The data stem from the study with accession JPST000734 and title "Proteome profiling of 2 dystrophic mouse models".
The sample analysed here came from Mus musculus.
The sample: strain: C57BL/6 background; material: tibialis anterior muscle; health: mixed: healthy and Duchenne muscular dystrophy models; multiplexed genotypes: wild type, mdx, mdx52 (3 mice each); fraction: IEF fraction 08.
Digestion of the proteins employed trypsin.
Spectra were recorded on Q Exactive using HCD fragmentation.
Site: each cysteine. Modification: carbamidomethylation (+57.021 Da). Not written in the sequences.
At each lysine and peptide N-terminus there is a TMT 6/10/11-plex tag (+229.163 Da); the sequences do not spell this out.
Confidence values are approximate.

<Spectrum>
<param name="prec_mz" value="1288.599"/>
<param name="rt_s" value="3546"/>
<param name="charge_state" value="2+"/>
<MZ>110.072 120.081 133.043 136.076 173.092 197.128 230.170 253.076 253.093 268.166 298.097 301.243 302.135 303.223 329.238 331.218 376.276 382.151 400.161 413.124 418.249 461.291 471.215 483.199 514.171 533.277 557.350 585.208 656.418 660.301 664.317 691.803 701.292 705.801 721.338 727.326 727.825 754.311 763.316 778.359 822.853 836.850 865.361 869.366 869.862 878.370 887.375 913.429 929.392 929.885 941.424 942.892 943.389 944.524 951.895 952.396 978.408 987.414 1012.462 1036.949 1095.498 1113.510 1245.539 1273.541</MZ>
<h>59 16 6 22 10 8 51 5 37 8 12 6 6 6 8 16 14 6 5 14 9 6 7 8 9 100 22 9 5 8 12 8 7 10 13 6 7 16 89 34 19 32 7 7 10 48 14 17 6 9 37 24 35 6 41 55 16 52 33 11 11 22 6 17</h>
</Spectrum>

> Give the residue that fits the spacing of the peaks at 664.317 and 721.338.
A gap of 57.021 fits glycine (G), residue mass 57.021.

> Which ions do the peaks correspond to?
331.218 (b1 +T), 418.249 (b2 +S), 533.277 (b3 +D), 664.317 (b4 +M), 721.338 (b5 +G), 778.359 (b6 +G), 941.424 (b7 +Y), 1012.462 (b8 +A), 1113.510 (b9 +T), 1273.541 (b10 +C), 705.801 (b11++ +H), 763.316 (b12++ +D), 836.850 (b13++ +F), 887.375 (b14++ +T), 951.895 (b15++ +E), 987.414 (b16++ +A), 1036.949 (b17++ +V), 1095.498 (b9-H2O), 754.311 (b12-H2O++), 878.370 (b14-H2O++), 942.892 (b15-H2O++), 978.408 (b16-H2O++), 303.223 (a1), 913.429 (a7), 1245.539 (a10), 173.092 (internal AT), 253.093 (internal HD), 298.097 (internal CH), 302.135 (internal TEA), 400.161 (internal HDF), 413.124 (internal CHD), 514.171 (internal TCHD), 110.072 (imm(H)), 120.081 (imm(F)), 133.043 (imm(C(cam))), 136.076 (imm(Y)), 230.170 (cleaved tag), 943.389 (b15-H2O++ 13C), 952.396 (b15++ 13C)

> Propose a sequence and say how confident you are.
TSDMGGYATCHDFTEAVITALS
Estimated confidence: very strong, 99%